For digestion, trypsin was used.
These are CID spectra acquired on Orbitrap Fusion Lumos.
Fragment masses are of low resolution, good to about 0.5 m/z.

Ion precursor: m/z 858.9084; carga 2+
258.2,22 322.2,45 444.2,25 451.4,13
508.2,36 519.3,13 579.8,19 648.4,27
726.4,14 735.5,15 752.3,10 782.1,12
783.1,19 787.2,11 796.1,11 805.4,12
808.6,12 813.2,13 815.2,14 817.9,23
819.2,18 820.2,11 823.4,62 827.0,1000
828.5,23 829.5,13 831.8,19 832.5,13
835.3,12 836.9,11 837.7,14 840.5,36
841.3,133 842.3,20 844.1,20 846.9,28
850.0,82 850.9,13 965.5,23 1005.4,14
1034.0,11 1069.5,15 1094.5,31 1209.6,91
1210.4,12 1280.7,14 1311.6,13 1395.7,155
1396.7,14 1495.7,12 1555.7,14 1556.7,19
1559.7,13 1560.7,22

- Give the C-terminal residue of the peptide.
  Residue: arginine (R).

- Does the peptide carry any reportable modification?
  Yes; a TMTpro tag on the N-terminus and oxidation on M11.

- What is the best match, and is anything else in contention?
  (tmtpro)-TLESMVEDADM(ox)R
Confidence: confident

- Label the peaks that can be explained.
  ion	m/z
y2	322.2
y4	508.2
b3	648.4
parent-H2O^2	850.0
b6	965.5
b7	1094.5
b8	1209.6
b9	1280.7
b10	1395.7
b10 13C	1396.7

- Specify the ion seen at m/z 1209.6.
  Peak m/z 1209.6 -> b8: the first 8 residues (TLESMVED), charge 1+.